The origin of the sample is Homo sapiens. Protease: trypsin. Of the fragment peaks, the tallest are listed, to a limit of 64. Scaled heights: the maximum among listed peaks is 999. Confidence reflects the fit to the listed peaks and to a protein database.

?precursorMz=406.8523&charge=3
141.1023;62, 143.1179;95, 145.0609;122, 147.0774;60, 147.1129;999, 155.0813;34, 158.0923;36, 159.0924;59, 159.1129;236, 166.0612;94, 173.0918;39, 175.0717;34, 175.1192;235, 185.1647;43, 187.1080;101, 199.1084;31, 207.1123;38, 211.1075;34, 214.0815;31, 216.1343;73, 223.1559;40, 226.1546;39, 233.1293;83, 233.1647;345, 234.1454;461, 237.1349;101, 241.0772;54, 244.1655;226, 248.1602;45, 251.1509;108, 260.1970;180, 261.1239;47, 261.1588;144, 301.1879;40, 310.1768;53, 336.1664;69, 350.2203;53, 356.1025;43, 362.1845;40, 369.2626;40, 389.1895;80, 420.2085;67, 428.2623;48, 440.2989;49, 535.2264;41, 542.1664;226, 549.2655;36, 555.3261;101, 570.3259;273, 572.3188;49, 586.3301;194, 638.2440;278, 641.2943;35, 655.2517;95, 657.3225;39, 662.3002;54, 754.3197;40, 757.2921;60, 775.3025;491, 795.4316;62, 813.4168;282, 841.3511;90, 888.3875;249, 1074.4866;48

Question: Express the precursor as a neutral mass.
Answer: Result 1217.535 Da; calc: (m/z − 1.00728) × 3.

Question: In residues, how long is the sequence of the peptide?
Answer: It has 12 residues.

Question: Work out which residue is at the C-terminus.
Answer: Lysine, written K.

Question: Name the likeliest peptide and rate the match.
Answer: GSSVIHCDADSK (0.99)

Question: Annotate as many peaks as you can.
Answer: 147.1129 -> y1; 234.1454 -> y2; 420.2085 -> y4; 638.2440 -> y6; 775.3025 -> y7; 888.3875 -> y8; 1074.4866 -> y10; 145.0609 -> b2; 216.1343 -> y2-18; 757.2921 -> y7-18; 214.0815 -> b3-18; 350.2203 -> internal VIH; 356.1025 -> internal HCD

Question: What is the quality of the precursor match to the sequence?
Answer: The calculated value is m/z 406.8522, and the resulting error is +0.3 ppm.

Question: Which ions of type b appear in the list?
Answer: b2.

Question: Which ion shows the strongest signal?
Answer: Assignment for m/z 147.1129: y1, i.e. the last residue (K), charge 1+.

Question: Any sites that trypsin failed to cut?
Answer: No, none.